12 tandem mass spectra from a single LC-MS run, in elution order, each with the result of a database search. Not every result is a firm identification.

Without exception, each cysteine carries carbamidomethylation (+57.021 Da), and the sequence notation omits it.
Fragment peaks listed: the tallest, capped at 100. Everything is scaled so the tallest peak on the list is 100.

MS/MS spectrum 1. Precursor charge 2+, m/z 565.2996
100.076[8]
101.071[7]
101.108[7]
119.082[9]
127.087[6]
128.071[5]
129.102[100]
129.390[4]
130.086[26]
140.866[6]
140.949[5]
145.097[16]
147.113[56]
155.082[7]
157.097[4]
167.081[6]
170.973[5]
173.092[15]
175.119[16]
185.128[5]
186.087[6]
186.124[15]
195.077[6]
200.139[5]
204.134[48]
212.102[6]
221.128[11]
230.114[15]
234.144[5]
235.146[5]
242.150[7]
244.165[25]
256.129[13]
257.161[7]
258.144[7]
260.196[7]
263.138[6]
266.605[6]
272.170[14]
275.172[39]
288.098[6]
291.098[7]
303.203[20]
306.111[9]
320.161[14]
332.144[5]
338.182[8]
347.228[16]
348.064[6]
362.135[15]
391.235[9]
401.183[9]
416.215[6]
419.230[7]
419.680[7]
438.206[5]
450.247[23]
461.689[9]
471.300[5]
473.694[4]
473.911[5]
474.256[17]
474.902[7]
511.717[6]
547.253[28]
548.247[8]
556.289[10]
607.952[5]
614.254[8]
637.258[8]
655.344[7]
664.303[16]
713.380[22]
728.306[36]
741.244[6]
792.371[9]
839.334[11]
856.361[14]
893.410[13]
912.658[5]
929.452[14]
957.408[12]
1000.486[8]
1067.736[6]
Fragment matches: 101.108: a1+; 129.102: y1-H2O+; 130.086: y1-NH3+; 147.113: y1+; 200.139: b2+; 258.144: y2-H2O+; 416.215: b4+; 474.256: y4+; 556.289: precursor-NH3++; 655.344: b7+; 713.380: y7+; 929.452: y9+; 1000.486: y10+
Candidate: KASEPAAPTEK at M+1, almost certain, 99%
Monoisotopic mass: 1127.5823 Da
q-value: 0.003

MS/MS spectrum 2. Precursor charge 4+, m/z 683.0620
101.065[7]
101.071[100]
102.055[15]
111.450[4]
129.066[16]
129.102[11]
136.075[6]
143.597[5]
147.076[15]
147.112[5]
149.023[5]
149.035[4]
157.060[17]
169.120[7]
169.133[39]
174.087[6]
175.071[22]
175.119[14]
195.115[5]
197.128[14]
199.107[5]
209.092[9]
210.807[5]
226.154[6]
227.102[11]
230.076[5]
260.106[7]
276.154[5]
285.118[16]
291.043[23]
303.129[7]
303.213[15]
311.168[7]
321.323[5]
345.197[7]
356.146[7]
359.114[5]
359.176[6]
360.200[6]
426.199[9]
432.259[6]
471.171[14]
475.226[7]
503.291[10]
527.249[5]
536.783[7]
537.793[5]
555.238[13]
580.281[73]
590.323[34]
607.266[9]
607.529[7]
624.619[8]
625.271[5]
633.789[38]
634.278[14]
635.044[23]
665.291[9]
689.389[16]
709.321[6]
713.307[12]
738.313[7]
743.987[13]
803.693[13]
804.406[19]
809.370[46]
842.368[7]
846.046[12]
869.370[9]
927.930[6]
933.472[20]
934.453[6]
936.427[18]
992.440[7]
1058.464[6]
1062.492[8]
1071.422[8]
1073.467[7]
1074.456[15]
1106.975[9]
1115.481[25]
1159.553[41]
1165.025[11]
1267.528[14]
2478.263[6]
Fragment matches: 101.071: imm. Q; 102.055: imm. E; 143.597: y2-NH3++; 147.076: a2+; 157.060: b2-H2O+; 169.133: internal PV-CO; 175.071: b2+; 175.119: y1+; 197.128: internal PV; 199.107: internal EP-CO; 209.092: internal EP-H2O; 226.154: internal PK; 227.102: internal EP; 230.076: internal ND; 285.118: b3-H2O+; 303.129: b3+; 303.213: y2+; 311.168: internal PVN; 345.197: y6++; 356.146: internal EPE; 426.199: internal PVND; 432.259: y3+; 471.171: internal PEED; 503.291: y4+; 555.238: internal PVNDE; 580.281: y10++; 590.323: y5+; 624.619: y16+++; 689.389: y6+; 713.307: internal PKDENE; 743.987: y19+++; 804.406: y7+; 809.370: y21+++; 927.930: y16-NH3++; 933.472: y8+; 936.427: y16++; 992.440: y17-NH3++; 1058.464: y18++; 1062.492: y9+; 1106.975: y19-NH3++; 1115.481: y19++; 1159.553: y10+; 1165.025: y20++
Candidate: SSQPVNDEPKDENEPEEDVSAEKR at M+1, almost certain, 99%
Monoisotopic mass: 2727.2107 Da
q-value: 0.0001

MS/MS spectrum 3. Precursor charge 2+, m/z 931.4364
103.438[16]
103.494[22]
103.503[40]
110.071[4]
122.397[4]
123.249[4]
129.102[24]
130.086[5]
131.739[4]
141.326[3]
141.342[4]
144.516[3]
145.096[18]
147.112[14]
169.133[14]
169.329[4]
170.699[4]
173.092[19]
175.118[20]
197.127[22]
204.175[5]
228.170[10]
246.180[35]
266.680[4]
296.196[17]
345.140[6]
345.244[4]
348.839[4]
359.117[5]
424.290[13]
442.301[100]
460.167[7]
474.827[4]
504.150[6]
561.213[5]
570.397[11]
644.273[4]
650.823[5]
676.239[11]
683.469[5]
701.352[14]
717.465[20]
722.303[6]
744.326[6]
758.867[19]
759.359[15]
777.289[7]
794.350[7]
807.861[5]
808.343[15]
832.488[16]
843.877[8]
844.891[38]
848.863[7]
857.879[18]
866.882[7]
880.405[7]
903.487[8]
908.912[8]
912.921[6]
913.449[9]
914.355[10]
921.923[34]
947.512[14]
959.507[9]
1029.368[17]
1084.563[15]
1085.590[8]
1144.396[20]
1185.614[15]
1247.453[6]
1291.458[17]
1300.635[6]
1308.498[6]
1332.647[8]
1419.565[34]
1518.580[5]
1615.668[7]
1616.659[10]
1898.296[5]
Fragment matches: 110.071: imm. H; 129.102: y1-H2O+; 130.086: y1-NH3+; 145.096: a2+; 147.112: y1+; 169.133: internal PV-CO; 173.092: b2+; 197.127: internal PV; 228.170: y2-H2O+; 246.180: y2+; 296.196: internal PVV; 345.140: b4+; 345.244: y3+; 359.117: internal AGDD; 424.290: y4-H2O+; 442.301: y4+; 460.167: b5+; 561.213: b6+; 570.397: y5+; 650.823: y11++; 676.239: b7+; 701.352: y12++; 717.465: y6+; 758.867: y13++; 777.289: b8+; 807.861: y14-NH3++; 808.343: b15++; 832.488: y7+; 844.891: y15++; 848.863: b16-H2O++; 857.879: b16++; 880.405: y16++; 914.355: b9+; 921.923: precursor-H2O++; 947.512: y8+; 1029.368: b10+; 1084.563: y9+; 1144.396: b11+; 1185.614: y10+; 1291.458: b12+; 1300.635: y11+; 1419.565: b13+; 1615.668: b15+; 1616.659: b15+ 13C
Candidate: TAGDDTDTHDDFKPVVK at M+1, almost certain, 99%
Monoisotopic mass: 1859.8537 Da
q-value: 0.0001

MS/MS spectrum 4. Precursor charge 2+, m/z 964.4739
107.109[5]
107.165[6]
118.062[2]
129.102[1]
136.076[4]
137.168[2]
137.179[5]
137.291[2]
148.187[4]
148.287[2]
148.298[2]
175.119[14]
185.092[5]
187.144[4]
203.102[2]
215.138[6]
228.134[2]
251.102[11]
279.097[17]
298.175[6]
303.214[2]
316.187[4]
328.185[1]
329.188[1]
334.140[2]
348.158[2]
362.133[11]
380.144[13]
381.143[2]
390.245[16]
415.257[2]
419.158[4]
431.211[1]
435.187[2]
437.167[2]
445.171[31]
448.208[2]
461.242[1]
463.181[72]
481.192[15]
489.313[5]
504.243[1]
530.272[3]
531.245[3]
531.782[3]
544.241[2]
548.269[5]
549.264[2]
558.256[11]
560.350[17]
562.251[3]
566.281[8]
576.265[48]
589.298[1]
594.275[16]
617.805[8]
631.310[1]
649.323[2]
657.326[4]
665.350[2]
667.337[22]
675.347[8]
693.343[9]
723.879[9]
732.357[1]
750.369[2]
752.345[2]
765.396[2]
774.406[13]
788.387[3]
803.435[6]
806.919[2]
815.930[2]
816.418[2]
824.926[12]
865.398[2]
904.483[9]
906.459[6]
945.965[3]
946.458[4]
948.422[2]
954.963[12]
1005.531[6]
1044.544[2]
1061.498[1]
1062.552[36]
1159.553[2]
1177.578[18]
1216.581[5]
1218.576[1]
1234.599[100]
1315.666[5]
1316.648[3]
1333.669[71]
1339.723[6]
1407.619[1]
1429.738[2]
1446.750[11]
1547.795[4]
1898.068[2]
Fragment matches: 136.076: imm. Y; 175.119: y1+; 185.092: internal TT-H2O; 187.144: internal TI-CO; 203.102: internal TT; 215.138: internal TI; 251.102: a2+; 279.097: b2+; 298.175: internal TTI-H2O; 303.214: y2+; 316.187: internal TTI; 362.133: b3-H2O+; 380.144: b3+; 390.245: y3+; 415.257: internal TTIV; 463.181: b4-H2O+; 481.192: b4+; 489.313: y4+; 531.782: y10++; 560.350: y5+; 566.281: a5+; 576.265: b5-H2O+; 589.298: y11++; 594.275: b5+; 617.805: y12++; 665.350: a6+; 667.337: y13++; 693.343: b6+; 723.879: y14++; 732.357: b7-H2O+; 750.369: b7+; 765.396: y15-H2O++; 774.406: y15++; 803.435: y7+; 816.418: y16-NH3++; 824.926: y16++; 865.398: b8+; 904.483: y8+; 906.459: y17++; 954.963: precursor-H2O++; 1005.531: y9+; 1044.544: y10-H2O+; 1062.552: y10+; 1177.578: y11+; 1216.581: y12-H2O+; 1234.599: y12+; 1315.666: y13-H2O+; 1316.648: y13-NH3+; 1333.669: y13+; 1446.750: y14+; 1547.795: y15+
Candidate: DYTTIVGDGTTQDAVSKR at M+1, almost certain, 99%
Monoisotopic mass: 1925.9330 Da
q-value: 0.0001

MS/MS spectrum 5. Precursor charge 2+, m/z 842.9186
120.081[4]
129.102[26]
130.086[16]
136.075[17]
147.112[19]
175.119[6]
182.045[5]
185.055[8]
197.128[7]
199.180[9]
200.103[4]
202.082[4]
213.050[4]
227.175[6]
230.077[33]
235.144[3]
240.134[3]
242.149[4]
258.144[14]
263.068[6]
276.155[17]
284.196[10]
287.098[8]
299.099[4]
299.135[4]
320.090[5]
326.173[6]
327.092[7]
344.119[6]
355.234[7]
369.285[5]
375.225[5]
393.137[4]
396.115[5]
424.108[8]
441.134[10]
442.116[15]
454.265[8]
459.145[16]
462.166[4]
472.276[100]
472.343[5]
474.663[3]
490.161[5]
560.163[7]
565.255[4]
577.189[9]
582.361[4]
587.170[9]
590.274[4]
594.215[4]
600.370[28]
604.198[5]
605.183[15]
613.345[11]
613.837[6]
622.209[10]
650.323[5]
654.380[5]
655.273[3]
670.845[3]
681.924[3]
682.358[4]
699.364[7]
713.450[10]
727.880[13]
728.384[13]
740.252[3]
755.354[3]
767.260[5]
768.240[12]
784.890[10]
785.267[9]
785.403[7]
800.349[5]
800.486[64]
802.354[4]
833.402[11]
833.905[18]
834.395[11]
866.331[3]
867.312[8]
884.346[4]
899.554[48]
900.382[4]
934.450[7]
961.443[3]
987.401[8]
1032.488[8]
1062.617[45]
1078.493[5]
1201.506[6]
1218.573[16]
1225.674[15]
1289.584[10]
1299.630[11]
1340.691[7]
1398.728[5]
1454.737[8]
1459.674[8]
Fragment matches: 129.102: y1-H2O+; 130.086: y1-NH3+; 136.075: imm. Y; 147.112: y1+; 197.128: internal PV; 202.082: a2+; 213.050: b2-NH3+; 230.077: b2+; 258.144: y2-H2O+; 276.155: y2+; 287.098: b3+; 326.173: internal PVE; 327.092: b4-NH3+; 344.119: b4+; 375.225: y3+; 393.137: internal GGDY; 441.134: b5-H2O+; 442.116: b5-NH3+; 454.265: y4-H2O+; 459.145: b5+; 472.276: y4+; 582.361: y5-H2O+; 594.215: a6+; 600.370: y5+; 604.198: b6-H2O+; 605.183: b6-NH3+; 613.345: y10++; 622.209: b6+; 699.364: y12++; 713.450: y6+; 727.880: y13++; 728.384: y13++ 13C; 767.260: b7-H2O+; 768.240: b7-NH3+; 784.890: y14++; 785.267: b7+; 800.486: y7+; 833.402: precursor-H2O++; 833.905: precursor-NH3++; 866.331: b8-H2O+; 867.312: b8-NH3+; 884.346: b8+; 899.554: y8+; 1062.617: y9+; 1225.674: y10+; 1340.691: y11+; 1454.737: y13+
Candidate: DNGGDYYVSLKPVEK at M+1, almost certain, 99%
Monoisotopic mass: 1682.8152 Da
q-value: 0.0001

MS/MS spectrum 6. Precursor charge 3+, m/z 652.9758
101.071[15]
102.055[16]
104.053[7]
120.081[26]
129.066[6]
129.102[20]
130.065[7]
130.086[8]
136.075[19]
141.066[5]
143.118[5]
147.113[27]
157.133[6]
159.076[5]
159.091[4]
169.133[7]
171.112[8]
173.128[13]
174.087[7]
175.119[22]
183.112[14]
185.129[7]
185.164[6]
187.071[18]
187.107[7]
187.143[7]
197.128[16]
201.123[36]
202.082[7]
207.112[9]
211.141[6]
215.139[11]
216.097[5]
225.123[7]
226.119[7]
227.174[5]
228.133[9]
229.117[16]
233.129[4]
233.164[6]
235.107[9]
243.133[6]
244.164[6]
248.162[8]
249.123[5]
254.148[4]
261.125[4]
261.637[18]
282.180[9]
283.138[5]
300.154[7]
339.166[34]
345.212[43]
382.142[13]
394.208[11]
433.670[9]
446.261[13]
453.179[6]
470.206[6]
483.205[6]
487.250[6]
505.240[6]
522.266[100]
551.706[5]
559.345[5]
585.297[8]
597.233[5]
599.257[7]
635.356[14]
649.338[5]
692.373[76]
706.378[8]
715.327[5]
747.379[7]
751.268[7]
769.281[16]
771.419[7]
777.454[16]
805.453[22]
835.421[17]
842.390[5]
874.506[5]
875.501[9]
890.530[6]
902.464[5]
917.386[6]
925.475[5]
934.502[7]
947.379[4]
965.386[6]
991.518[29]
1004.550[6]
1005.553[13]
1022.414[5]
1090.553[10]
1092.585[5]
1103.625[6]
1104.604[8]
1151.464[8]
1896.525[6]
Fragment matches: 102.055: imm. E; 104.053: imm. M; 136.075: imm. Y; 175.119: y1+; 207.112: a2+; 216.097: internal AGS; 235.107: b2+; 254.148: internal GPV; 261.637: y4++; 300.154: internal GEL; 382.142: b3+; 453.179: b4+; 505.240: y4-NH3+; 522.266: y4+; 597.233: b6+; 635.356: y5+; 692.373: y6+; 751.268: b8-H2O+; 769.281: b8+; 805.453: y7+; 934.502: y8+; 991.518: y9+; 1022.414: b11+; 1151.464: b12+
Candidate: AYM[+15.9949]AGSDGPVGELGIPYSR at M+1, almost certain, 99%
Monoisotopic mass: 1954.9095 Da
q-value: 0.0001

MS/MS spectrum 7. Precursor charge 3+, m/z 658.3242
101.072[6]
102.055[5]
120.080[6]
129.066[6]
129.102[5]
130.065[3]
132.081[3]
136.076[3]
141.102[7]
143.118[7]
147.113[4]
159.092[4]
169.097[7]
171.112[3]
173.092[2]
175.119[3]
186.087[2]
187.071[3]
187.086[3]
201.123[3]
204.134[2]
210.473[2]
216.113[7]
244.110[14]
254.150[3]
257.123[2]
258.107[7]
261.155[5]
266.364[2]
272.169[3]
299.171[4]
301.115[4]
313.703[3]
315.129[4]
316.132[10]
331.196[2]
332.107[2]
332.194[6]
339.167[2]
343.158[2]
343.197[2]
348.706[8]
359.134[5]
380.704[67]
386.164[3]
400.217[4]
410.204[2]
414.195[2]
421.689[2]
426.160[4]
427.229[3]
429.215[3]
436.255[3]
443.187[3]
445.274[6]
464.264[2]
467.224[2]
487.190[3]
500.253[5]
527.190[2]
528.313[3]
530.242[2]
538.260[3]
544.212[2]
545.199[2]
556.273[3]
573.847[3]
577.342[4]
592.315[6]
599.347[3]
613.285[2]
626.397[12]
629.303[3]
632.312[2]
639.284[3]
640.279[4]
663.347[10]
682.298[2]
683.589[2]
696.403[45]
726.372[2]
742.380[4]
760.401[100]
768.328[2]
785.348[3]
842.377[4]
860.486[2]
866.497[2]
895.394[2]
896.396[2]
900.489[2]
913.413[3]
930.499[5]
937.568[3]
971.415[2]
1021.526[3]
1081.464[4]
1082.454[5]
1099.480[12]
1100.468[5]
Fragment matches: 101.072: imm. Q; 102.055: imm. E; 129.066: internal GA; 129.102: y1-H2O+; 141.102: internal PA-CO; 143.118: internal GI-CO; 147.113: y1+; 159.092: imm. W; 169.097: internal PA; 171.112: internal GI; 186.087: internal QG; 187.071: internal EG; 204.134: y2+; 216.113: a2+; 244.110: b2+; 257.123: internal QGA; 258.107: internal GAE; 261.155: y3+; 299.171: internal QGI; 301.115: internal DQG; 315.129: internal GAEG; 316.132: internal PAM[+15.9949]; 332.194: y4+; 348.706: y8-CH4SO++; 359.134: b3+; 380.704: y8++; 386.164: internal QGAE; 414.195: internal DQGI; 427.229: internal QGIQ; 429.215: internal IPAM[+15.9949]; 445.274: y5+; 487.190: b4+; 500.253: internal PAM[+15.9949]LA; 527.190: b5-NH3+; 528.313: y6-CH4SO+; 544.212: b5+; 592.315: y6+; 599.347: y7-CH4SO+; 639.284: b6-H2O+; 640.279: b6-NH3+; 663.347: y7+; 696.403: y8-CH4SO+; 760.401: y8+; 768.328: b7-NH3+; 785.348: b7+; 842.377: b8+; 895.394: b9-H2O+; 896.396: b9-NH3+; 913.413: b9+; 930.499: y10+; 1081.464: b11-H2O+; 1082.454: b11-NH3+; 1099.480: b11+
Candidate: GWDQGIQGAEGIPAM[+15.9949]LAGGK at M+1, almost certain, 99%
Monoisotopic mass: 1970.9520 Da
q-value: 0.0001

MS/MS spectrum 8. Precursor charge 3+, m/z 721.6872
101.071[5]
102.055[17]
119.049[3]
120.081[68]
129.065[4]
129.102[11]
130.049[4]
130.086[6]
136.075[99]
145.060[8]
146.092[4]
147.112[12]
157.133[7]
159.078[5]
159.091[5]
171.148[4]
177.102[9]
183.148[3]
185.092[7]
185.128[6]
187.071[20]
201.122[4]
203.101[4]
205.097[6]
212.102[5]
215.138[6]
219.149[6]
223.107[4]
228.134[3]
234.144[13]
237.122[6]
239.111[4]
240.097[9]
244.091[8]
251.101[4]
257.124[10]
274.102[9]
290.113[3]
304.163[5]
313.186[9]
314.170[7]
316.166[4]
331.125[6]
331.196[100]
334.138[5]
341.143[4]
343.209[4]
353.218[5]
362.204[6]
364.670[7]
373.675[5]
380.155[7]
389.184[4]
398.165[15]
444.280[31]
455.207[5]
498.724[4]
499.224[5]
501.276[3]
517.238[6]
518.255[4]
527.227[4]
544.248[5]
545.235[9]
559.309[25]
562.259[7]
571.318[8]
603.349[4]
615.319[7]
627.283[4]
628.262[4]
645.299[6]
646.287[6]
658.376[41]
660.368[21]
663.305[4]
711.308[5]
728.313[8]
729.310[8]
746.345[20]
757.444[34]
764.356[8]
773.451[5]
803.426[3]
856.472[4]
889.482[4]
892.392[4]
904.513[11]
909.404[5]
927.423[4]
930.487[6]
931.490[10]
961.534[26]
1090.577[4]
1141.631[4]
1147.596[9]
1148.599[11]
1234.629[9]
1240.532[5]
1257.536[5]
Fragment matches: 101.071: a1+; 102.055: imm. E; 120.081: imm. F; 129.102: y1-H2O+; 130.086: y1-NH3+; 136.075: imm. Y; 145.060: internal SG; 147.112: y1+; 159.078: internal TG; 177.102: internal GF-CO; 185.092: internal PS; 187.071: internal GE; 203.101: internal TT; 205.097: internal GF; 223.107: internal YS-CO; 234.144: y2+; 239.111: b2-H2O+; 240.097: b2-NH3+; 244.091: internal GEG; 251.101: internal YS; 257.124: b2+; 274.102: internal SGE; 304.163: internal GFV; 313.186: y3-H2O+; 314.170: y3-NH3+; 331.125: internal SGEG; 331.196: y3+; 334.138: internal EGF; 341.143: b3-NH3+; 398.165: b4-NH3+; 444.280: y4+; 544.248: b5-H2O+; 545.235: b5-NH3+; 559.309: y5+; 562.259: b5+; 645.299: b6-H2O+; 646.287: b6-NH3+; 658.376: y6+; 663.305: b6+; 746.345: b7-H2O+; 757.444: y7+; 764.356: b7+; 904.513: y8+; 909.404: b8-H2O+; 927.423: b8+; 961.534: y9+; 1090.577: y10+; 1147.596: y11+; 1148.599: y11+ 13C; 1234.629: y12+; 1257.536: b12+
Candidate: QQTGFTTYSGEGFVVDLPSK at M+2, almost certain, 99%
Monoisotopic mass: 2160.0375 Da
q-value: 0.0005

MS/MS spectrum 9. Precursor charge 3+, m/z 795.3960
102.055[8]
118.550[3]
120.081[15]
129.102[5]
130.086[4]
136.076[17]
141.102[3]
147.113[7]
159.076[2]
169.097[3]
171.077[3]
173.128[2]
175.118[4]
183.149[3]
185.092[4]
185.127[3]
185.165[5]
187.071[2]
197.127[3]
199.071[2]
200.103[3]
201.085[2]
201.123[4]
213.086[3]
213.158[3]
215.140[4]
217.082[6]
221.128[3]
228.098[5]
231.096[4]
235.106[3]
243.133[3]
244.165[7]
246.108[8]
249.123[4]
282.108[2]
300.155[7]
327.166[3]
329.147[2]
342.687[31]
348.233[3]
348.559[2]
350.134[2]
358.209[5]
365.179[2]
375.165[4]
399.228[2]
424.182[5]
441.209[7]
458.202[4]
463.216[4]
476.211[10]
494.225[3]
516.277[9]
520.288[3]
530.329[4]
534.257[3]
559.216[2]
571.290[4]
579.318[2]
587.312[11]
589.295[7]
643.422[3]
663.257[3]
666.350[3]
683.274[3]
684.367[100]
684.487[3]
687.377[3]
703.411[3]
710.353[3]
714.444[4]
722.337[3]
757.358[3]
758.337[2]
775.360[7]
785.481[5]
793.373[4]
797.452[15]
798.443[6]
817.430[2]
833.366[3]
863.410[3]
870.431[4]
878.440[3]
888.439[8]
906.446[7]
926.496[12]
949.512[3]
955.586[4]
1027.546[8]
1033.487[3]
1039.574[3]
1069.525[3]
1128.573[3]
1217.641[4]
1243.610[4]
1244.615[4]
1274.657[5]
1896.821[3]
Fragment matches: 102.055: imm. E; 120.081: imm. F; 129.102: y1-H2O+; 130.086: y1-NH3+; 136.076: imm. Y; 141.102: internal PA-CO; 147.113: y1+; 159.076: internal GT; 169.097: internal PA; 185.127: internal AL; 187.071: internal DA; 197.127: internal TI-H2O; 199.071: internal DT-H2O; 213.086: internal TE-H2O; 215.140: internal TI; 217.082: internal DT; 221.128: y4-H2O++; 228.098: b3-H2O+; 231.096: internal TE; 235.106: internal YA; 243.133: internal EL; 244.165: y2+; 246.108: b3+; 249.123: internal TF; 300.155: internal IDA; 327.166: internal PAGT; 342.687: y7++; 350.134: internal YAD; 358.209: y3+; 375.165: b4-H2O+; 399.228: y8++; 441.209: internal PAGTN; 463.216: internal DALY; 476.211: b5-H2O+; 494.225: b5+; 516.277: y5+; 587.312: y6+; 589.295: b6-H2O+; 666.350: y7-H2O+; 684.367: y7+; 722.337: b7+; 775.360: b8-H2O+; 793.373: b8+; 797.452: y8+; 888.439: b9-H2O+; 906.446: b9+; 926.496: y9+; 1027.546: y10+; 1069.525: b10+; 1128.573: y11+; 1243.610: y12+; 1244.615: y12+ 13C
Candidate: SGTFTIDALYADTTELPAGTNPK at M+1, almost certain, 99%
Monoisotopic mass: 2382.1591 Da
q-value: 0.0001

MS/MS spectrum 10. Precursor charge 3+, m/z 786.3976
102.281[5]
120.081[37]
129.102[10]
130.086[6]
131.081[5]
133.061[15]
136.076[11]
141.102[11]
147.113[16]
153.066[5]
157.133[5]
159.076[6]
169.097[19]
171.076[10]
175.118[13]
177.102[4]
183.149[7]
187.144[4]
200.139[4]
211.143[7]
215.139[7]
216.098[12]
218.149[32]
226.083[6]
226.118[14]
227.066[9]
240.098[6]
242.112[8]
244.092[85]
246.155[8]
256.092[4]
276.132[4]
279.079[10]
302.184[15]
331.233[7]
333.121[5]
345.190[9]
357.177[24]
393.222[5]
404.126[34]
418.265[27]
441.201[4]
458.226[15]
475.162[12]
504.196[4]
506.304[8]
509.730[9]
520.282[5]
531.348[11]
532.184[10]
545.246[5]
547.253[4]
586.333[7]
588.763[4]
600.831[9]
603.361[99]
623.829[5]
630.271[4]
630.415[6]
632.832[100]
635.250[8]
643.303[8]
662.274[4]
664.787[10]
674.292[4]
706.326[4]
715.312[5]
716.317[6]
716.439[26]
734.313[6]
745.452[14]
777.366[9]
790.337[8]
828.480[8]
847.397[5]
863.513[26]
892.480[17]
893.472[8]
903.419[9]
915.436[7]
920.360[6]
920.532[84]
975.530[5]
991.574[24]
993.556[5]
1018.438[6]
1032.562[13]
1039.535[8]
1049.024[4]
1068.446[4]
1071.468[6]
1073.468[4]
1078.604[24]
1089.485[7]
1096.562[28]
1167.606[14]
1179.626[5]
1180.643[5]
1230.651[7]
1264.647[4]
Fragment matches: 120.081: imm. F; 131.081: internal TG-CO; 159.076: internal TG; 175.118: y1+; 183.149: internal LP-CO; 187.144: internal LT-CO; 211.143: internal LP; 215.139: internal LT; 216.098: a2+; 226.083: b2-H2O+; 227.066: b2-NH3+; 244.092: b2+; 246.155: y2+; 276.132: internal AGF; 302.184: y5++; 333.121: internal GQM[+15.9949]; 357.177: b3+; 393.222: y3+; 441.201: b4-NH3+; 458.226: b4+; 506.304: y4+; 586.333: y5-NH3+; 603.361: y5+; 643.303: b6+; 716.439: y6+; 790.337: b7+; 863.513: y7+; 903.419: b8+; 920.532: y8+; 991.574: y9+; 1018.438: b9+; 1071.468: b10-H2O+; 1078.604: y10+; 1089.485: b10+
Candidate: DQLTGQM[+15.9949]IDASTSAGFLPLFAR at M+2, almost certain, 99%
Monoisotopic mass: 2354.1576 Da
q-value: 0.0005

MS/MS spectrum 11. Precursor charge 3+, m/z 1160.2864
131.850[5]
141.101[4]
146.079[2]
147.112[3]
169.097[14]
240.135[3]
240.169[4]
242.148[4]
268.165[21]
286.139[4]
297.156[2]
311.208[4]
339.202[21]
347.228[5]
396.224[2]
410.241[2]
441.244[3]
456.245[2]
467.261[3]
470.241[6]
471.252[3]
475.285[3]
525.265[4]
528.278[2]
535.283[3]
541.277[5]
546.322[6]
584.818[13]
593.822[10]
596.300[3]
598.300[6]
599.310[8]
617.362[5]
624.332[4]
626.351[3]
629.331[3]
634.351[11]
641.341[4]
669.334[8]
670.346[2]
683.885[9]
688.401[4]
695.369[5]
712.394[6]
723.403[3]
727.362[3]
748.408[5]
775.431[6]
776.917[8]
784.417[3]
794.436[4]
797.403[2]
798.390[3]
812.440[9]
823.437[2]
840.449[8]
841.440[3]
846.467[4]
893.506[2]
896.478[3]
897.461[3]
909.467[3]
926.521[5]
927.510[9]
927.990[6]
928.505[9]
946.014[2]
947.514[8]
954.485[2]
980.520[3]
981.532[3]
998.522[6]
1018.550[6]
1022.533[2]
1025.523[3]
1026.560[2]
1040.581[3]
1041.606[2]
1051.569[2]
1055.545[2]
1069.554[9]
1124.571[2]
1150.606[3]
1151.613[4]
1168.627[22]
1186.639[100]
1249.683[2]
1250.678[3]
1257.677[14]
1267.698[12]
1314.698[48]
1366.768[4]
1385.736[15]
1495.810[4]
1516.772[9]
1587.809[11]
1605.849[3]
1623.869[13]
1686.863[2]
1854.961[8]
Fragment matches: 141.101: internal AP-CO; 147.112: y1+; 169.097: internal AP; 240.135: internal APA; 242.148: b2+; 268.165: internal PAV; 286.139: internal VEG; 297.156: internal GAPA; 339.202: internal APAV; 347.228: y3+; 441.244: b4+; 470.241: internal PAVAM; 475.285: y4+; 528.278: b5+; 541.277: internal PAVAMA; 546.322: y5+; 584.818: y13-H2O++; 593.822: y13++; 599.310: b6+; 617.362: y6+; 629.331: y14++; 688.401: y7+; 695.369: b7-NH3+; 712.394: b7+; 775.431: y8+; 823.437: b8-NH3+; 840.449: b8+; 846.467: y9+; 909.467: b9-H2O+; 927.990: y21++; 947.514: y10+; 980.520: b10-H2O+; 981.532: b10-H2O+ 13C; 998.522: b10+; 1018.550: y11+; 1069.554: b11+; 1150.606: b12-H2O+; 1151.613: b12-NH3+; 1168.627: b12+; 1186.639: y13+; 1249.683: b13-H2O+; 1250.678: b13-NH3+; 1257.677: y14+; 1267.698: b13+; 1314.698: y15+; 1366.768: b14+; 1385.736: y16+; 1495.810: b15+; 1516.772: y17+; 1587.809: y18+; 1605.849: b17-H2O+; 1623.869: b17+; 1686.863: y19+; 1854.961: y21+
Candidate: LQAQSALQSAAVVVEGAPAVAMAGAPAATASAAAQSIK at M+1, almost certain, 99%
Monoisotopic mass: 3476.8297 Da
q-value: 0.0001

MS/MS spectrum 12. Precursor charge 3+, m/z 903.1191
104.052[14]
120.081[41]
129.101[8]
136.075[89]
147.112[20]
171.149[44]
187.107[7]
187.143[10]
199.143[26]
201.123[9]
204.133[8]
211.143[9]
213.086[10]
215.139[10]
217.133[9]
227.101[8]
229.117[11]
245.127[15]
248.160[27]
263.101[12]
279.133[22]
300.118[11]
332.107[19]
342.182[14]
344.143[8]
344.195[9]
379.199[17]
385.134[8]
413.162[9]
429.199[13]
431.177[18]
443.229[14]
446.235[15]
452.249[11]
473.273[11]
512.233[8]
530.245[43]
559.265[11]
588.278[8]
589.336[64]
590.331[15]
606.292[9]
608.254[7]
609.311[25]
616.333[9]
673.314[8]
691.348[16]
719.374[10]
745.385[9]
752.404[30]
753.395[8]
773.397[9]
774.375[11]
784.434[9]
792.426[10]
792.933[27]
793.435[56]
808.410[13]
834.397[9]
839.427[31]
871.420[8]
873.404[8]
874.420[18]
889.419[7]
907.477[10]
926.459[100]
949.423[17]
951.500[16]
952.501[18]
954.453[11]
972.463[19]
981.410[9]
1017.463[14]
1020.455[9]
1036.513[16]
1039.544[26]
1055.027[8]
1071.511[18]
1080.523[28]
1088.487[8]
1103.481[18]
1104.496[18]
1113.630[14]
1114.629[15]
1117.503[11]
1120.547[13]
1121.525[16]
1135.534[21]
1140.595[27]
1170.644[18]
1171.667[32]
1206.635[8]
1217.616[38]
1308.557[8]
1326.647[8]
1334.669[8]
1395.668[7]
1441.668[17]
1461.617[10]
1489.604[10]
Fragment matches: 120.081: imm. F; 129.101: y1-H2O+; 147.112: y1+; 187.107: y2-NH3+; 204.133: y2+; 452.249: y4+; 808.410: y7+; 907.477: y8+; 1036.513: y9+; 1206.635: y11+; 1334.669: y13+
Candidate: GNLNEQQTTESGIGAAVEVQDIFTGK at M+1, about even, 55%; alternatively anything else, about even, 45%

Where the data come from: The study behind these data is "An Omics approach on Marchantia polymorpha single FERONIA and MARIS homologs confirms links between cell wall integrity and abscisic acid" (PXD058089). This sample is of Marchantia polymorpha origin. The sample: run type: fraction series; material: thallus with rhizoids; pooled conditions: Tak-1, Tak-2, Mpfer-1, Mpmri-1; extract: strong cation exchange fractionation; fraction: SCX fraction 5. The enzyme used for digestion was trypsin. Mass spectrometer: Q Exactive Plus. Fragmentation method: HCD.